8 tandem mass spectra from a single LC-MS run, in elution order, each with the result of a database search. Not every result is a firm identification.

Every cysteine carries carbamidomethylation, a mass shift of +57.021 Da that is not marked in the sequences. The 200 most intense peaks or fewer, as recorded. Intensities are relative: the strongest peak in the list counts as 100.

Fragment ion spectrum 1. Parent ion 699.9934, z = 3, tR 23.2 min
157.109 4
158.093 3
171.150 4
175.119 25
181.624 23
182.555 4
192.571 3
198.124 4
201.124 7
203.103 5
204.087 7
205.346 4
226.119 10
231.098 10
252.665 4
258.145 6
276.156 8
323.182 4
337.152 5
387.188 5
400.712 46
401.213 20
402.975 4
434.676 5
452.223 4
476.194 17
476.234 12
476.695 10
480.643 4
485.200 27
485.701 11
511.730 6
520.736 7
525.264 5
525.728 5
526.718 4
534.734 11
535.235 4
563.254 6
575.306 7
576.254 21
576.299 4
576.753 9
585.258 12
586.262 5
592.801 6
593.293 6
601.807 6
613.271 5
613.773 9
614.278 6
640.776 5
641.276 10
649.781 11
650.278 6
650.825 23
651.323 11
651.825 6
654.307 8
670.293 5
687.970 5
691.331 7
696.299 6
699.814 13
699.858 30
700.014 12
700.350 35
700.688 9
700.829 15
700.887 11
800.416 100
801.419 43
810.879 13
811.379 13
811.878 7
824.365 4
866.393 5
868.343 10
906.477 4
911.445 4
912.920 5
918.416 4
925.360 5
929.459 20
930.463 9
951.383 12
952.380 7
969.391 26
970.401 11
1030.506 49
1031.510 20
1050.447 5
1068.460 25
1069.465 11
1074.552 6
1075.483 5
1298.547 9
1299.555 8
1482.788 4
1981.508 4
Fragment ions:
276.156 y(2)
203.103 y(3)^2
476.234 y(4)
575.306 y(5)
800.416 y(7)
400.712 y(7)^2
929.459 y(8)
1030.506 y(9)
323.182 b(3)
452.223 b(4)
696.299 b(6)
868.343 b(8)
434.676 b(8)^2
969.391 b(9)
485.200 b(9)^2
1068.460 b(10)
534.734 b(10)^2
585.258 b(11)^2
1298.547 b(12)
649.781 b(12)^2
258.145 y(2)-H2O
387.188 y(3)-H2O
911.445 y(8)-H2O
563.254 b(5)-H2O
951.383 b(9)-H2O
476.194 b(9)-H2O^2
1050.447 b(10)-H2O
525.728 b(10)-H2O^2
576.254 b(11)-H2O^2
640.776 b(12)-H2O^2
198.124 internal PQ-CO
201.124 internal TV
226.119 internal PQ
231.098 internal TE
525.264 internal PQVAE
654.307 internal PQVAEE
401.213 y(7)^2 13C
476.695 b(9)-H2O^2 13C
485.701 b(9)^2 13C
535.235 b(10)^2 13C
576.753 b(11)-H2O^2 13C
650.278 b(12)^2 13C
801.419 y(7) 13C
930.463 y(8) 13C
952.380 b(9)-H2O 13C
970.401 b(9) 13C
1031.510 y(9) 13C
1069.465 b(10) 13C
1299.555 b(12) 13C
Proposed peptide: KGHEEN[+0.9840]GDTVTEPQVAEEK [98%]

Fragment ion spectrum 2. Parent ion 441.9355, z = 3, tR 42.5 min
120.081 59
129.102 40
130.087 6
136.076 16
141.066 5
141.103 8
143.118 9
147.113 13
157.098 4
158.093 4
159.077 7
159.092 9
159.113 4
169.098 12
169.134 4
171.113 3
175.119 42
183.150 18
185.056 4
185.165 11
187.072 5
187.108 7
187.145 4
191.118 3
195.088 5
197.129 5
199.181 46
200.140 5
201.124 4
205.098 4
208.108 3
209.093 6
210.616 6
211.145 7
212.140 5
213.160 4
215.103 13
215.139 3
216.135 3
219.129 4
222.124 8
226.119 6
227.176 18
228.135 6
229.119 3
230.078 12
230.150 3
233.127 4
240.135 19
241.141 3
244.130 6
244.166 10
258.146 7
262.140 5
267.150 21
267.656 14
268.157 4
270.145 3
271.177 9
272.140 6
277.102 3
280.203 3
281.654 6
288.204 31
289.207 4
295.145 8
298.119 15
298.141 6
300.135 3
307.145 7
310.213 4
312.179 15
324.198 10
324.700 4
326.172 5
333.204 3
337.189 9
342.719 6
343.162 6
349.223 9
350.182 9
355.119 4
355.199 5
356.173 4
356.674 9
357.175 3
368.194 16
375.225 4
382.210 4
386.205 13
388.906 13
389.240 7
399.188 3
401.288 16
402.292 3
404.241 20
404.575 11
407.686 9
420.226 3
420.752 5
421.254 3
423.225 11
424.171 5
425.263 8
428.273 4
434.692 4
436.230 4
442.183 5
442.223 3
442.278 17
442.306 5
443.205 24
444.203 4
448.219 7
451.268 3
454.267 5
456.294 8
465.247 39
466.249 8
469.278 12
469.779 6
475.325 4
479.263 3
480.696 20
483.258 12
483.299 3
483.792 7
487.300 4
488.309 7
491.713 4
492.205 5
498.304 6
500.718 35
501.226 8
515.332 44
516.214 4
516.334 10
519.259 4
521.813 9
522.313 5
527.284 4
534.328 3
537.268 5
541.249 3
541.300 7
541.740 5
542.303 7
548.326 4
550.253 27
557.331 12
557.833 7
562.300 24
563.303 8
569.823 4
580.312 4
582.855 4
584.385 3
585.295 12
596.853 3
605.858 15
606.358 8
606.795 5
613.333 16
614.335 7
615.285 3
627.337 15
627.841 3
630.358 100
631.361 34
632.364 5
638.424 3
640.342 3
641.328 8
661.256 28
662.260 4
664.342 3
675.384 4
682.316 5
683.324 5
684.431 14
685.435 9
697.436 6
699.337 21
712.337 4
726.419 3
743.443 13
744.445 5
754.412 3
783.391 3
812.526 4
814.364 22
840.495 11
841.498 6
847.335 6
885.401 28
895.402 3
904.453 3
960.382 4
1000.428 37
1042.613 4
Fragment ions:
147.113 y(1)
262.140 y(2)
375.225 y(3)
488.309 y(4)
684.431 y(6)
342.719 y(6)^2
812.526 y(7)
1042.613 y(9)
521.813 y(9)^2
557.331 y(10)^2
605.858 y(11)^2
404.241 y(11)^3
211.145 b(2)
129.102 y(1)-H2O
130.087 y(1)-NH3
244.130 y(2)-H2O
548.326 y(10)-H2O^2
596.853 y(11)-H2O^2
183.150 a(2)
404.575 y(11)^3 13C
522.313 y(9)^2 13C
557.833 y(10)^2 13C
606.358 y(11)^2 13C
685.435 y(6) 13C
Proposed peptide: LPATEKPVLLS[+27.9949]K [40%]

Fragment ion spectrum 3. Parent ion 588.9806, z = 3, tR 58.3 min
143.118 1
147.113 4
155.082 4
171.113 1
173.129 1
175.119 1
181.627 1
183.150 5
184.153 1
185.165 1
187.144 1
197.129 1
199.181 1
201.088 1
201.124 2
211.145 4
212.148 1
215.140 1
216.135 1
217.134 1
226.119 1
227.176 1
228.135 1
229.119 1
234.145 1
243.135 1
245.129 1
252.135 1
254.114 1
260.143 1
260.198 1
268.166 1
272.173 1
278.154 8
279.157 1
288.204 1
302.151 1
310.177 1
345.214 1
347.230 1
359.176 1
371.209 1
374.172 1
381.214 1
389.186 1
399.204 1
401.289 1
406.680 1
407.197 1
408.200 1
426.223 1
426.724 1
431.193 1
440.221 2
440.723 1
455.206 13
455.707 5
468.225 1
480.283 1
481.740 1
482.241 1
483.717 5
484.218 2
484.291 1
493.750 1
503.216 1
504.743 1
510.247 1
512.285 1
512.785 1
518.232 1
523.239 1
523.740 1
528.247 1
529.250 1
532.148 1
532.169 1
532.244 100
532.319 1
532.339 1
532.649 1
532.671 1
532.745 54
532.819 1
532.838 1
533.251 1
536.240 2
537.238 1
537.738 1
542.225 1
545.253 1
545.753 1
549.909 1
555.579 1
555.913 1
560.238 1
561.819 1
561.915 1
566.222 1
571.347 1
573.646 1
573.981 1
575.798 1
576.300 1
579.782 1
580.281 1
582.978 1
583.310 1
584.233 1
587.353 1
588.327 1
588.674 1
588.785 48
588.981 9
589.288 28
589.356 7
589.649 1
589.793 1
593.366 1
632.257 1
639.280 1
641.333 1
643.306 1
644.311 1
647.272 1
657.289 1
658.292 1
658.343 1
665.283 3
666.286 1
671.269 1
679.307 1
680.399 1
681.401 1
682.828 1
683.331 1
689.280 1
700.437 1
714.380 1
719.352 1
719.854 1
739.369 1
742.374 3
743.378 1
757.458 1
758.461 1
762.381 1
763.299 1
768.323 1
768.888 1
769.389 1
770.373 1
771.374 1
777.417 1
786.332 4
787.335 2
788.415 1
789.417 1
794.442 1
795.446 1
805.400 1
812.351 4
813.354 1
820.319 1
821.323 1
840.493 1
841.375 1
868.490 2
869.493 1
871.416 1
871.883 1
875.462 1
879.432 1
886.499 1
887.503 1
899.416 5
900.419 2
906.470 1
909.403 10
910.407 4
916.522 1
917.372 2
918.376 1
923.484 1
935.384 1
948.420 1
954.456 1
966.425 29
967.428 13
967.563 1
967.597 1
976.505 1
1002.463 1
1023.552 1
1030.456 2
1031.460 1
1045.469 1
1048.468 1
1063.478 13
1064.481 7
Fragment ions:
175.119 y(1)
288.204 y(2)
401.289 y(3)
587.353 y(5)
700.437 y(6)
757.458 y(7)
886.499 y(8)
1023.552 y(9)
512.285 y(9)^2
561.819 y(10)^2
643.306 b(5)
742.374 b(6)
879.432 b(7)
440.221 b(7)^2
504.743 b(8)^2
682.828 b(12)^2
739.369 b(13)^2
868.490 y(8)-H2O
1048.468 b(9)-NH3
714.380 a(6)
582.978 prec-H2O^3
583.310 prec-NH3^3
588.981 prec^3
440.723 b(7)^2 13C
512.785 y(9)^2 13C
644.311 b(5) 13C
683.331 b(12)^2 13C
743.378 b(6) 13C
758.461 y(7) 13C
869.493 y(8)-H2O 13C
887.503 y(8) 13C
Proposed peptide: LRDEEVHT[+27.9949]GLGELLR [40%]

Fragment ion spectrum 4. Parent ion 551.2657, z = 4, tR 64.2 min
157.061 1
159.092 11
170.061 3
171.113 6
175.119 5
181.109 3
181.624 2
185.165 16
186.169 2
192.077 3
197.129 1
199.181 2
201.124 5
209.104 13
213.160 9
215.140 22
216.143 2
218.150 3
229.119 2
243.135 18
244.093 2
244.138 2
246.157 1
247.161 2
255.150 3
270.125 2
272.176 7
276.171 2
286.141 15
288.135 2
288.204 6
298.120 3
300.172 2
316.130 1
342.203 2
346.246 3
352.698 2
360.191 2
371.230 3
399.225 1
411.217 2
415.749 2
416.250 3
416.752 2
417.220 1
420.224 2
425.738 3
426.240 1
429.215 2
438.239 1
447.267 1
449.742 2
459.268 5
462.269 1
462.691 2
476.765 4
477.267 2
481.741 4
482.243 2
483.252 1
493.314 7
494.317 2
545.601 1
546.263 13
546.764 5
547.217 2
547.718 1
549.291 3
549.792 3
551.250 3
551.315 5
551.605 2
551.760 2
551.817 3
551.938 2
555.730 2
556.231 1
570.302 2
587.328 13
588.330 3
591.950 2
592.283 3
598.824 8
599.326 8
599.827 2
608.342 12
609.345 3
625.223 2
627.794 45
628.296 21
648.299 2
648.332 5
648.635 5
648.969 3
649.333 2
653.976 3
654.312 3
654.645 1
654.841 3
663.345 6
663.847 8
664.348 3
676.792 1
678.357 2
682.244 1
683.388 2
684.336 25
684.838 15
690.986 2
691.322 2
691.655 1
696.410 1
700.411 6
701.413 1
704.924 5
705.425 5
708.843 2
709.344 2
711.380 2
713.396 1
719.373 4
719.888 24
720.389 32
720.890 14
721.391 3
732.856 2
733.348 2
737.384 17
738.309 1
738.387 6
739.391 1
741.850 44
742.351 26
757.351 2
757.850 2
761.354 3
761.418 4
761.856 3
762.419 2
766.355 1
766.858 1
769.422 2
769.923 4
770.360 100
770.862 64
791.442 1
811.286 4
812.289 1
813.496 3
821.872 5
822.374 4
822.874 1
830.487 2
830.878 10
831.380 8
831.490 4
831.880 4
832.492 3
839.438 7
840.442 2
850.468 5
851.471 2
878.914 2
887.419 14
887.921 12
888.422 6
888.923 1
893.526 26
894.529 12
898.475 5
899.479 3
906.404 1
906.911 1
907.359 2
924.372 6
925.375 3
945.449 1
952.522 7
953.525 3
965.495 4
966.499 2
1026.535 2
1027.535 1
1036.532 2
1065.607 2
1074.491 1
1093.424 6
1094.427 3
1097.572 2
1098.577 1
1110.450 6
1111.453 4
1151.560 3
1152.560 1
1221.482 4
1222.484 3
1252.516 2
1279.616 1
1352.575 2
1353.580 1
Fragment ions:
218.150 y(2)
346.246 y(3)
493.314 y(4)
247.161 y(4)^2
608.342 y(5)
737.384 y(6)
850.468 y(7)
425.738 y(7)^2
965.495 y(8)
483.252 y(8)^2
1036.532 y(9)
1151.560 y(10)
1279.616 y(11)
708.843 y(12)^2
766.355 y(13)^2
830.878 y(14)^2
887.419 y(15)^2
591.950 y(15)^3
653.976 y(16)^3
243.135 b(2)
429.215 b(3)
1352.575 b(11)
676.792 b(11)^2
201.124 y(2)-NH3
719.373 y(6)-H2O
360.191 y(6)-H2O^2
757.351 y(13)-H2O^2
757.850 y(13)-NH3^2
821.872 y(14)-H2O^2
878.914 y(15)-NH3^2
215.140 a(2)
159.092 Imm-W
216.143 a(2) 13C
244.138 b(2) 13C
426.240 y(7)^2 13C
494.317 y(4) 13C
592.283 y(15)^3 13C
609.345 y(5) 13C
654.312 y(16)^3 13C
654.645 y(16)^3 13C2
709.344 y(12)^2 13C
738.387 y(6) 13C
739.391 y(6) 13C2
766.858 y(13)^2 13C
822.374 y(14)-H2O^2 13C
822.874 y(14)-H2O^2 13C2
831.380 y(14)^2 13C
831.880 y(14)^2 13C2
851.471 y(7) 13C
887.921 y(15)^2 13C
888.422 y(15)^2 13C2
888.923 y(15)^2 13C3
966.499 y(8) 13C
1152.560 y(10) 13C
1353.580 b(11) 13C
Proposed peptide: IEWLES[+27.9949]HQDADIEDFKAK [85%]

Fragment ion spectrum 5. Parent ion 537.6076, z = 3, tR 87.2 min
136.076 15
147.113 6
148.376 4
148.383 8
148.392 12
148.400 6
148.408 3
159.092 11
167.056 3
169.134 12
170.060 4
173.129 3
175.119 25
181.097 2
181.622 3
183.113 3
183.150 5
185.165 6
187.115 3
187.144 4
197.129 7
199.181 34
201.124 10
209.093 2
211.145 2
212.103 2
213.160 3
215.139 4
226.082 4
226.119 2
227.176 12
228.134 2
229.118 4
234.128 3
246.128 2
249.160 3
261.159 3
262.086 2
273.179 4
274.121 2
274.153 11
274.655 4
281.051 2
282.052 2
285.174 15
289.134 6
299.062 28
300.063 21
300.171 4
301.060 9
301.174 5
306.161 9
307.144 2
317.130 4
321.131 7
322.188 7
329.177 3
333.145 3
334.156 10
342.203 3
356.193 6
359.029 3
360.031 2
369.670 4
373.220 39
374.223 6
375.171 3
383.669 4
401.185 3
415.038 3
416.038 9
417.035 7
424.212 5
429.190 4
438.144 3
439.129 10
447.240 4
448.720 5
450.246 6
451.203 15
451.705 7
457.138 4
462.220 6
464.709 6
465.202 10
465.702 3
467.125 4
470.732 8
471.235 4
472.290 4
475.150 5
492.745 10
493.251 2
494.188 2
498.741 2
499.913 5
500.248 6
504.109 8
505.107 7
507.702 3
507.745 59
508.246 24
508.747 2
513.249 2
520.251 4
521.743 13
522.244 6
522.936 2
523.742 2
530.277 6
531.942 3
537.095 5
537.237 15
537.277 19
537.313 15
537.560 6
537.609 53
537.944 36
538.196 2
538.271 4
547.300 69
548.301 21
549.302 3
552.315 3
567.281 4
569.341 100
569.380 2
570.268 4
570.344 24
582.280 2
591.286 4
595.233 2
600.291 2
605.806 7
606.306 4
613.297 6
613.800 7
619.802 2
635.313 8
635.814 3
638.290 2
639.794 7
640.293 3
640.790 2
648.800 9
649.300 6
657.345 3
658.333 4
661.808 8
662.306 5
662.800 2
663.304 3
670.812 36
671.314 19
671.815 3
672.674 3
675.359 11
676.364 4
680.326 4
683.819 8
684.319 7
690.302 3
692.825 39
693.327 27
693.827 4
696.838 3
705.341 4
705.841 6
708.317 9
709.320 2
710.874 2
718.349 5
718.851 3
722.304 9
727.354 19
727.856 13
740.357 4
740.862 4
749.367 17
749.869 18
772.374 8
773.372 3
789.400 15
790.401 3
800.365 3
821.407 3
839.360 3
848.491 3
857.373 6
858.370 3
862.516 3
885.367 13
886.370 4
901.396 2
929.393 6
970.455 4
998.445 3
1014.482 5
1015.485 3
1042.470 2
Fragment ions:
175.119 y(1)
373.220 y(3)
187.115 y(3)^2
472.290 y(4)
569.341 y(5)
285.174 y(5)^2
635.313 y(11)^2
692.825 y(12)^2
462.220 y(12)^3
749.367 y(13)^2
499.913 y(13)^3
227.176 b(2)
342.203 b(3)
929.393 b(8)
1042.470 b(9)
356.193 y(3)-NH3
228.134 y(4)-NH3^2
552.315 y(5)-NH3
591.286 y(10)-NH3^2
683.819 y(12)-H2O^2
740.357 y(13)-H2O^2
740.862 y(13)-NH3^2
199.181 a(2)
901.396 a(8)
1014.482 a(9)
537.609 prec^3
136.076 Imm-Y
374.223 y(3) 13C
500.248 y(13)^3 13C
537.944 prec^3 13C
570.344 y(5) 13C
635.814 y(11)^2 13C
684.319 y(12)-H2O^2 13C
693.327 y(12)^2 13C
693.827 y(12)^2 13C2
749.869 y(13)^2 13C
1015.485 a(9) 13C
Proposed peptide: LLDAVDTYIPVPTR plus a calcium ion in place of two protons (+37.947 Da), site not determined [90%]
Probably co-isolated: WFLTCINQPQFR, 3+, precursor 537.27. Ions: y(2) 322.188, b(2) 334.156, b(3) 447.240, y(3) 450.246, y(4) 547.300, y(5) 675.359, b(5) 708.317, y(6) 789.400, b(6) 821.407

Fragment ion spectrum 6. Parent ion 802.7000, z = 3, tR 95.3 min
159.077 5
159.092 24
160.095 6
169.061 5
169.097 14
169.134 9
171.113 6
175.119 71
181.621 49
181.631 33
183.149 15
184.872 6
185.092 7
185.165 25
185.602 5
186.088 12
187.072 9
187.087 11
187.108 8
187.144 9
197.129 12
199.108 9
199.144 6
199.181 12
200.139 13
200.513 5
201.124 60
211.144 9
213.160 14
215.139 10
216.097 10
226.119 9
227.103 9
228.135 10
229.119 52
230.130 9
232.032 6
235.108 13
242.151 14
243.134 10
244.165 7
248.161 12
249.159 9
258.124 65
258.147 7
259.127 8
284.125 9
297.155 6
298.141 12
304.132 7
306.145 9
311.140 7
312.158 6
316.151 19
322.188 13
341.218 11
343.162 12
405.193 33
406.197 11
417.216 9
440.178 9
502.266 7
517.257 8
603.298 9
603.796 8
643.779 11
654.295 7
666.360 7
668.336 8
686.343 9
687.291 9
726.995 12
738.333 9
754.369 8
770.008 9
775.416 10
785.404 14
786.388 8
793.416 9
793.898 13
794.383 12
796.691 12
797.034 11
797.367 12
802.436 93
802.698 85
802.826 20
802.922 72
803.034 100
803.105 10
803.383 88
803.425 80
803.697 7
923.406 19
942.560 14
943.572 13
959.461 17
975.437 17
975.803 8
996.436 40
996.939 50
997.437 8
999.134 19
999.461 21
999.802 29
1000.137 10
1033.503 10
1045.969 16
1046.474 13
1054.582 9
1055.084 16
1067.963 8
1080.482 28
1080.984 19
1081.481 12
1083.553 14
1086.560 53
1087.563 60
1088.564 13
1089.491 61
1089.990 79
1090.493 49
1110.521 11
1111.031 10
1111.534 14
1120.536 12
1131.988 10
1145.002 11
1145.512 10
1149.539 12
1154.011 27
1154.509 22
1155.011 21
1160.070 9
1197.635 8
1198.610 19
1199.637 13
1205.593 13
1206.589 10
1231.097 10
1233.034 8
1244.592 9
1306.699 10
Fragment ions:
248.161 y(2)
1033.503 y(9)
517.257 y(9)^2
1120.536 y(10)
996.436 y(17)^2
1045.969 y(18)^2
1089.491 y(19)^2
1154.011 y(20)^2
229.119 b(2)
316.151 b(3)
1080.482 y(19)-H2O^2
1145.002 y(20)-H2O^2
298.141 b(3)-H2O
201.124 a(2)
796.691 prec-H2O^3
802.698 prec^3
803.034 prec^3 13C
996.939 y(17)^2 13C
997.437 y(17)^2 13C2
1046.474 y(18)^2 13C
1080.984 y(19)-H2O^2 13C
1081.481 y(19)-H2O^2 13C2
1089.990 y(19)^2 13C
1090.493 y(19)^2 13C2
1145.512 y(20)-H2O^2 13C
1154.509 y(20)^2 13C
1155.011 y(20)^2 13C2
Proposed peptide: VESVFETLVEDSPEEESTLTK with a calcium ion in place of two protons (+37.947 Da); the site is not settled [40%]

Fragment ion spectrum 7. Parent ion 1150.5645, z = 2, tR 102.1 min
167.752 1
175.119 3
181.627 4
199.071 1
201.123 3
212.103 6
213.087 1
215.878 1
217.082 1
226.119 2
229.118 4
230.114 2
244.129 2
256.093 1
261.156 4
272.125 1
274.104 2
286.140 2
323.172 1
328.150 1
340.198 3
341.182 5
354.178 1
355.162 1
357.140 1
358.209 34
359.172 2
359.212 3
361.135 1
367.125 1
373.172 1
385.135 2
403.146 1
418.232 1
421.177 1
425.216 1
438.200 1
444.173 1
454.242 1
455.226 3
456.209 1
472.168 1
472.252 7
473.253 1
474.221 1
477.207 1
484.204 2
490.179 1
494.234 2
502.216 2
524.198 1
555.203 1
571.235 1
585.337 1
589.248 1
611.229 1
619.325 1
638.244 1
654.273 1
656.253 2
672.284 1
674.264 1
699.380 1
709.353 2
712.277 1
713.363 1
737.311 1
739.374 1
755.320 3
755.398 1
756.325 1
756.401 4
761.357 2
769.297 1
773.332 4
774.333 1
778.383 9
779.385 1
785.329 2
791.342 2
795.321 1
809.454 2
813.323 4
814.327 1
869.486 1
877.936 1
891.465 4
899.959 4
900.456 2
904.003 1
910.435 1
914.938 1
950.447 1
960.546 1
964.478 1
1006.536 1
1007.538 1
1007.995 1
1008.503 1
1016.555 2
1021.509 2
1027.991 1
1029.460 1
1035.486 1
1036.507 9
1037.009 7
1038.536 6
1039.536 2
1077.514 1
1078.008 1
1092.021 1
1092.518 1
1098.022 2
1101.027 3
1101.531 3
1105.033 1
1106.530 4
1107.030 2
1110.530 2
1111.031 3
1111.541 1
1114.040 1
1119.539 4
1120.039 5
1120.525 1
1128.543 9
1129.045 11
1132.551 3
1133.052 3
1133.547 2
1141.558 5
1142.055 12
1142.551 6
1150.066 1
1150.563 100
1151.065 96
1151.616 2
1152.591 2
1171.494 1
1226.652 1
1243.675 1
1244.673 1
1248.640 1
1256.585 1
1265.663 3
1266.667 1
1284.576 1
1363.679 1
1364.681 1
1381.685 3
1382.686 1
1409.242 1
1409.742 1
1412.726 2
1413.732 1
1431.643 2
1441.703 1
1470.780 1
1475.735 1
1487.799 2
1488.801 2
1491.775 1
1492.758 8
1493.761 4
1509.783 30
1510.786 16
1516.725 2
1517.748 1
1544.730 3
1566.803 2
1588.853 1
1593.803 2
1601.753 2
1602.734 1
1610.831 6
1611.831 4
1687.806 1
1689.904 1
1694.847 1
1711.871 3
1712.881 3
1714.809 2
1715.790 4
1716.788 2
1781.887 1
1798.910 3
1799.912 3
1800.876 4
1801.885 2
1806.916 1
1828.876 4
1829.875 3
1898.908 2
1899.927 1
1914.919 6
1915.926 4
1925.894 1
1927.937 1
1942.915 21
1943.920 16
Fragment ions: no assignments
Proposed peptide: not identified

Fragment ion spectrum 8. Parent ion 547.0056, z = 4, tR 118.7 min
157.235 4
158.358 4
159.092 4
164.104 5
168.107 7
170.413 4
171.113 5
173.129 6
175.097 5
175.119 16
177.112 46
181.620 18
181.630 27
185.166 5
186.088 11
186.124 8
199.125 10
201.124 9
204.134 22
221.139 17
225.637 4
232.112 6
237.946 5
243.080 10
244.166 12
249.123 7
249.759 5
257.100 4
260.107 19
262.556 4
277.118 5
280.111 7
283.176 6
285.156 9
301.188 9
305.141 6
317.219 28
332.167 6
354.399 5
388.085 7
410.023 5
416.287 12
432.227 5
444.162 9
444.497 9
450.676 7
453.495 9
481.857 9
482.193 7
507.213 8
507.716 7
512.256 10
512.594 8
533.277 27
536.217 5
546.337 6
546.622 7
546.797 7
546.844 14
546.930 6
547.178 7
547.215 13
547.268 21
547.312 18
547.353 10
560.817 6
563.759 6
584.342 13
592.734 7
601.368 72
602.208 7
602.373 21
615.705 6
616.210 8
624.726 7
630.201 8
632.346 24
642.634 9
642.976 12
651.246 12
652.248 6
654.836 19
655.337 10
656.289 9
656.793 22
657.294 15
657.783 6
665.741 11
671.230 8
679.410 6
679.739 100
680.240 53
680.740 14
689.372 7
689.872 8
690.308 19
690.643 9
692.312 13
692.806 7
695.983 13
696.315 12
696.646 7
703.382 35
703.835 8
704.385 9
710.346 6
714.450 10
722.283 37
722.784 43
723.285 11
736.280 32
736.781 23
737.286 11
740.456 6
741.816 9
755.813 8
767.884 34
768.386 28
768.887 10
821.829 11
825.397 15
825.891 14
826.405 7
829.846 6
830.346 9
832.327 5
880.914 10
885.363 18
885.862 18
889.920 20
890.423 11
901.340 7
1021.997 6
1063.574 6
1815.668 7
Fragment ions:
204.134 y(2)
317.219 y(3)
416.287 y(4)
601.368 y(6)
301.188 y(6)^2
714.450 y(7)
654.836 y(11)^2
767.884 y(13)^2
825.397 y(14)^2
889.920 y(15)^2
260.107 b(2)
536.217 b(4)
651.246 b(5)
186.124 y(2)-H2O
584.342 y(6)-NH3
710.346 y(12)-H2O^2
880.914 y(15)-H2O^2
232.112 a(2)
285.156 internal GQV
159.092 Imm-W
602.373 y(6) 13C
652.248 b(5) 13C
655.337 y(11)^2 13C
768.386 y(13)^2 13C
768.887 y(13)^2 13C2
890.423 y(15)^2 13C
Proposed peptide: VCFEDPEWEQLIGQVLGK plus a calcium ion in place of two protons (+37.947 Da), site not determined [90%]

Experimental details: The specimen is from Cricetulus griseus. The sample: strain: CHO-K1GS (non-antibody producing); material: cell pellet; medium: CD FortiCHO with 4 mM L-glutamine; treatment: cycloheximide before harvest; dose: 100 µg/ml for 5 min; time: 96 h (exponential phase). Protease used: trypsin. MS instrument: Orbitrap Eclipse | fragmentation: HCD.